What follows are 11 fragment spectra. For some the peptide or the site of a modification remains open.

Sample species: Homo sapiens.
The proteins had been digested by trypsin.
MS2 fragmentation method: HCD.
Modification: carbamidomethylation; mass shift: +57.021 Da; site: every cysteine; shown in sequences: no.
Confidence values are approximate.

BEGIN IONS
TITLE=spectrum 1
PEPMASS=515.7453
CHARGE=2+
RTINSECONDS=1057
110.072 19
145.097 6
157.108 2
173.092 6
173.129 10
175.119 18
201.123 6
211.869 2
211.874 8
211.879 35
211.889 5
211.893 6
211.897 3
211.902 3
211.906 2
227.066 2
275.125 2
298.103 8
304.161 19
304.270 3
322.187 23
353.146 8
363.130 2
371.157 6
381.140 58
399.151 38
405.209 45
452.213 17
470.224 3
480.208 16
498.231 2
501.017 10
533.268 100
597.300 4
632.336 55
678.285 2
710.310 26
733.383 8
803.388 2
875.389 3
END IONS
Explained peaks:
- 175.119: y1 +R
- 304.161: y2 +E
- 405.209: y3 +T
- 533.268: y4 +Q
- 632.336: y5 +V
- 733.383: y6 +T
- 227.066: b2 +[-17.0265]-QD
- 298.103: b3 +A
- 399.151: b4 +T
- 157.108: y1-H2O
- 381.140: b4-H2O
- 480.208: b5-H2O
- 371.157: a4
- 145.097: int. AT-CO
- 173.092: int. AT
- 173.129: int. TV-CO
- 201.123: int. TV
Peptide: [-17.0265]-QDATVQTER, very high, 99%

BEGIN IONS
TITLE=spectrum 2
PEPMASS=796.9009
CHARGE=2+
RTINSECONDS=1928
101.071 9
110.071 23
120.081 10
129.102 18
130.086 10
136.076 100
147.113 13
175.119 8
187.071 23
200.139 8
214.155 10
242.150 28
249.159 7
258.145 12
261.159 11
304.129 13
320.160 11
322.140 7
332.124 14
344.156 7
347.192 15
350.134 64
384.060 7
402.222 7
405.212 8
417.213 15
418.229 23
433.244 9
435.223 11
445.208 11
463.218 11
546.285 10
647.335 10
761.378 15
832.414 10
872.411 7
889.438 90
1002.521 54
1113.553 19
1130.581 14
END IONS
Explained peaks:
- 147.113: y1 +K
- 347.192: y3 +AQ[+0.9840]
- 418.229: y4 +A
- 546.285: y5 +Q
- 647.335: y6 +T
- 889.438: y9 +GAN
- 1002.521: y10 +I
- 1130.581: y11 +Q
- 187.071: b2 +EG
- 350.134: b3 +Y
- 463.218: b4 +L
- 761.378: b7 +QIG
- 832.414: b8 +A
- 129.102: y1-H2O
- 130.086: y1-NH3
- 258.145: y2-H2O
- 872.411: y9-NH3
- 1113.553: y11-NH3
- 332.124: b3-H2O
- 445.208: b4-H2O
- 322.140: a3
- 435.223: a4
- 214.155: int. LQ-CO
- 242.150: int. LQ
- 344.156: int. NTQ
- 405.212: int. YLQ
- 101.071: Q immonium
- 136.076: Y immonium
Peptide: EGYLQIGANTQAAQ[+0.9840]K, very high, 99%

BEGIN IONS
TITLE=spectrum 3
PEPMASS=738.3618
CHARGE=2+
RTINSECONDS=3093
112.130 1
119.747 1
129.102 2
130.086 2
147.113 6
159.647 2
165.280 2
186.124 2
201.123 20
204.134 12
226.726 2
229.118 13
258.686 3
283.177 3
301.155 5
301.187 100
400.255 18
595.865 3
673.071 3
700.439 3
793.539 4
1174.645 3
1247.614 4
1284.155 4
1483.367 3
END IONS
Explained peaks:
- 147.113: y1 +K
- 204.134: y2 +G
- 301.187: y3 +P
- 400.255: y4 +V
- 1247.614: y11
- 229.118: b2 +VE
- 129.102: y1-H2O
- 130.086: y1-NH3
- 186.124: y2-H2O
- 283.177: y3-H2O
- 201.123: a2
Peptide: VEN[+0.9840]GDFNWIVPGK, moderate, 80%; alternatively VENGDFN[+0.9840]WIVPGK, very low, 10%
These differ only in where the modification sits.

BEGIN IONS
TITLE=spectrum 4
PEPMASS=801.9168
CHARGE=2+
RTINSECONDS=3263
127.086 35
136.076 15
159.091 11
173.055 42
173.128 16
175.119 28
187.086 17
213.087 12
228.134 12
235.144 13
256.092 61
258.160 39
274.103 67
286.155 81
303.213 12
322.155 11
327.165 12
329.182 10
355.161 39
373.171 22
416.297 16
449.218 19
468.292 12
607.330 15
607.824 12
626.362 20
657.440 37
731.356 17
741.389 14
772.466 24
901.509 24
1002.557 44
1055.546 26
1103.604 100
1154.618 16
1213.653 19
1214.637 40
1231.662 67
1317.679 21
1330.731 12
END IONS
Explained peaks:
- 175.119: y1 +R
- 303.213: y2 +K
- 416.297: y3 +L
- 657.440: y5 +QI
- 772.466: y6 +D
- 901.509: y7 +E
- 1002.557: y8 +T
- 1103.604: y9 +T
- 1231.662: y10 +Q
- 1330.731: y11 +V
- 1213.653: y10-H2O
- 1214.637: y10-NH3
- 607.330: y10-H2O^2+
- 607.824: y10-NH3^2+
- 228.134: int. VQ
- 329.182: int. TVQ
Peptide: [+42.0106]-ETVQTTEDQILKR, very high, 99%

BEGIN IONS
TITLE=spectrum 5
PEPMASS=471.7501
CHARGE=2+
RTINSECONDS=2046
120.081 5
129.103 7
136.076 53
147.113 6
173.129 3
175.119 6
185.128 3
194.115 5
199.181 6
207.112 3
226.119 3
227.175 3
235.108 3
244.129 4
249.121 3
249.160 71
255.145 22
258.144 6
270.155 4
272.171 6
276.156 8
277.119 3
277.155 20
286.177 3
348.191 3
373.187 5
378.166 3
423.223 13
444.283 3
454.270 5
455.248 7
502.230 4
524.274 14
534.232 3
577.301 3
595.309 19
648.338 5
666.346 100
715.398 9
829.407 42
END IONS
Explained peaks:
- 147.113: y1 +K
- 276.156: y2 +E
- 423.223: y3 +F
- 524.274: y4 +T
- 595.309: y5 +A
- 666.346: y6 +A
- 829.407: y7 +Y
- 277.155: b2 +IY
- 348.191: b3 +A
- 129.103: y1-H2O
- 258.144: y2-H2O
- 577.301: y5-H2O
- 648.338: y6-H2O
- 249.160: a2
- 207.112: int. YA-CO
- 226.119: int. AAT-H2O
- 235.108: int. YA
- 244.129: int. AAT
- 249.121: int. TF
- 277.119: int. FE
- 378.166: int. TFE
- 120.081: F immonium
- 136.076: Y immonium
Peptide: IYAATFEK, very high, 99%

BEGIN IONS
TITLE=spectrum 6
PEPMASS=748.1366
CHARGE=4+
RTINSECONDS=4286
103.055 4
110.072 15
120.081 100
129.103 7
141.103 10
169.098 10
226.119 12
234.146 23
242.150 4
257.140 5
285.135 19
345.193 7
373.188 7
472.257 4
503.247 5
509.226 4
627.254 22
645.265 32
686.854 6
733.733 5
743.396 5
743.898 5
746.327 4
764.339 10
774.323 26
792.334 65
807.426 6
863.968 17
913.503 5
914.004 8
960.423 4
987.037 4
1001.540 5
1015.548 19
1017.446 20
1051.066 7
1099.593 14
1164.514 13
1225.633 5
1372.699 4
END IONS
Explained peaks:
- 234.146: y2 +SK
- 503.247: y5 +GPD
- 1001.540: y9
- 1225.633: y11 +SH
- 1372.699: y12 +F
- 686.854: y12^2+
- 743.396: y13^2+ +L
- 807.426: y14^2+ +Q
- 863.968: y15^2+ +L
- 913.503: y16^2+ +V
- 987.037: y17^2+ +F
- 1015.548: y18^2+ +G
- 1051.066: y19^2+ +A
- 1099.593: y20^2+ +P
- 285.135: b2 +HF
- 645.265: b6
- 792.334: b7 +F
- 960.423: b9 +PA
- 1017.446: b10 +G
- 509.226: b10^2+
- 1164.514: b11 +F
- 129.103: y1-H2O
- 627.254: b6-H2O
- 774.323: b7-H2O
- 257.140: a2
- 764.339: a7
- 141.103: int. PA-CO
- 169.098: int. PA
- 226.119: int. PAG
- 242.150: int. LQ
- 373.188: int. FPAG
- 472.257: int. PAGFV
- 110.072: H immonium
- 120.081: F immonium
- 743.898: y13^2+ M+1
- 914.004: y16^2+ M+1
Peptide: HFTDGSFPAGFVLQLFSHTQLRGPDSK, very high, 99%

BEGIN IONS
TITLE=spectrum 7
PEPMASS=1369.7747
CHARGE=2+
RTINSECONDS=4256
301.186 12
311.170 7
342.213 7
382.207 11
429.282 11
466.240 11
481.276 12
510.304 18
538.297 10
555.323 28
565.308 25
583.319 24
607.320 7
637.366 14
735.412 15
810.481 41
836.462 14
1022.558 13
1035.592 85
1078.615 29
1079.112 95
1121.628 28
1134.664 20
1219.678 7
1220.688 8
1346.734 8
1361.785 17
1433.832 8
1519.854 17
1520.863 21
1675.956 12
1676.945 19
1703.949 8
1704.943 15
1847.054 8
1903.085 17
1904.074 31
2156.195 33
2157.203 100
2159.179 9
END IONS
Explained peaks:
- 301.186: y3 +PGK
- 429.282: y4 +K
- 810.481: y9
- 1035.592: y11 +PQ
- 1134.664: y12 +V
- 1361.785: y15 +GAV
- 1519.854: y17 +SA
- 1675.956: y19 +GV
- 1903.085: y22 +GGL
- 2156.195: y25 +PGV
- 1078.615: y25^2+
- 583.319: b8
- 836.462: b11 +PGV
- 1219.678: b16
- 1703.949: b22
- 466.240: b7-H2O
- 565.308: b8-H2O
- 555.323: a8
- 311.170: int. GGVP
- 382.207: int. PGAGV
- 481.276: int. PGVGGL
- 510.304: int. PGAGVK
- 1220.688: b16 M+1
- 1520.863: y17 M+1
- 1704.943: b22 M+1
- 1904.074: y22 M+1
Peptide: AGAGLGGVPGVGGLGVSAGAVVPQPGAGVKPGK, high, 90%

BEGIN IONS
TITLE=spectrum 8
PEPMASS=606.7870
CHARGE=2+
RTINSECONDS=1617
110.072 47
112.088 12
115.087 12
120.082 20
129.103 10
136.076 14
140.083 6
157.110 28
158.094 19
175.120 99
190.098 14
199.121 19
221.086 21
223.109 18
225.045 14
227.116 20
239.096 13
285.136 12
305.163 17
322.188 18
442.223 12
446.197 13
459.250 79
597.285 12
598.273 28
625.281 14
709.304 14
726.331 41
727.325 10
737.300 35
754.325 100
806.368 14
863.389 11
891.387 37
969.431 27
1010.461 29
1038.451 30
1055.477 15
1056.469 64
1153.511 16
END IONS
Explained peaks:
- 175.120: y1 +R
- 322.188: y2 +F
- 459.250: y3 +H
- 806.368: y6 +SME
- 969.431: y7 +Y
- 1056.469: y8 +S
- 625.281: b5
- 754.325: b6 +E
- 891.387: b7 +H
- 446.197: b7^2+
- 1038.451: b8 +F
- 157.110: y1-H2O
- 158.094: y1-NH3
- 305.163: y2-NH3
- 442.223: y3-NH3
- 227.116: b2-NH3
- 737.300: b6-NH3
- 597.285: a5
- 726.331: a6
- 863.389: a7
- 1010.461: a8
- 598.273: p-NH3^2+
- 285.136: int. HF
- 110.072: H immonium
- 112.088: R-NH3 immonium
- 120.082: F immonium
- 136.076: Y immonium
Peptide: RSYSMEHFR, very high, 99%

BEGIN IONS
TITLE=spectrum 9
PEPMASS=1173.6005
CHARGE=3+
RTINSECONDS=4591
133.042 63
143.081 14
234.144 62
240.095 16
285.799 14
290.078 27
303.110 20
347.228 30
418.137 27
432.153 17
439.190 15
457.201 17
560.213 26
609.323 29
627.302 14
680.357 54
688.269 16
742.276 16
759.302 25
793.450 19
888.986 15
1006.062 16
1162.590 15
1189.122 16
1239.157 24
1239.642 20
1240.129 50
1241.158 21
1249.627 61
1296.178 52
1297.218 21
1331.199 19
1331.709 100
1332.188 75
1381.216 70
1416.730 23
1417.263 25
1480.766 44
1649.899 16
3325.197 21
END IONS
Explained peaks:
- 234.144: y2 +SK
- 347.228: y3 +L
- 609.323: y5 +FD
- 680.357: y6 +A
- 793.450: y7 +L
- 1162.590: y12
- 1249.627: y13 +S
- 1239.157: y24^2+
- 1331.199: y26^2+ +AL
- 143.081: b2 +AA
- 303.110: b3 +C
- 432.153: b4 +E
- 560.213: b5 +Q
- 688.269: b6 +Q
- 759.302: b7 +A
- 742.276: b7-NH3
- 418.137: int. CEQ
- 457.201: int. EQQA
- 133.042: C(cam) immonium
Peptide: AACEQQAVALTLQEDRASLTLSGGPSALAFDLSK, high, 90%

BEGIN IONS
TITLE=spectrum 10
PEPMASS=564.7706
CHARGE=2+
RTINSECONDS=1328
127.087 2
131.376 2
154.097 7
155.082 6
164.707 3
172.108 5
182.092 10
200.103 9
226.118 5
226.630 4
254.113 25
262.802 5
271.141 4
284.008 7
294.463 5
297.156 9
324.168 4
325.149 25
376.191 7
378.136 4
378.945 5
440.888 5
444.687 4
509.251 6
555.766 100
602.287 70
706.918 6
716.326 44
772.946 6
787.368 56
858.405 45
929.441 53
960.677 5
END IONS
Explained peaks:
- 376.191: y3 +NSR
- 602.287: y5 +PE
- 716.326: y6 +N
- 787.368: y7 +A
- 858.405: y8 +A
- 929.441: y9 +A
- 200.103: b2 +QA
- 271.141: b3 +A
- 182.092: b2-H2O
- 254.113: b3-NH3
- 324.168: b4-H2O
- 325.149: b4-NH3
- 509.251: b6-H2O
- 172.108: a2
- 555.766: p-H2O^2+
Peptide: QAAAANPENSR, very high, 99%

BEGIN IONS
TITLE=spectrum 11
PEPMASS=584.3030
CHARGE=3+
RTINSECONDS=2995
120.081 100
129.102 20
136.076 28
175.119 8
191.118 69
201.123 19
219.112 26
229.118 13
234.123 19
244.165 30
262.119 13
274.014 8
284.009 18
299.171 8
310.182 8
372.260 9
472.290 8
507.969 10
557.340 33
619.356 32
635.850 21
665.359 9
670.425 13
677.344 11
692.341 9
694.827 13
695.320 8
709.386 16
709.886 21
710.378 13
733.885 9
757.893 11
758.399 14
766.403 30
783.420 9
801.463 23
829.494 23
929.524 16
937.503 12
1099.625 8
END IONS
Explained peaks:
- 244.165: y2 +PK
- 372.260: y3 +K
- 557.340: y5 +GQ
- 670.425: y6 +L
- 801.463: y7 +M
- 929.524: y8 +Q
- 1099.625: y10 +GL
- 635.850: y12^2+ +GN
- 709.386: y13^2+ +F
- 219.112: b2 +AF
- 129.102: y1-H2O
- 191.118: a2
- 299.171: int. GLQ
- 120.081: F immonium
- 709.886: y13^2+ M+1
Peptide: AFN[+0.9840]FGNGLQMLGQKPK, high, 90%; alternatively AFNFGN[+0.9840]GLQMLGQKPK, very low, 5%
These differ only in where the modification sits.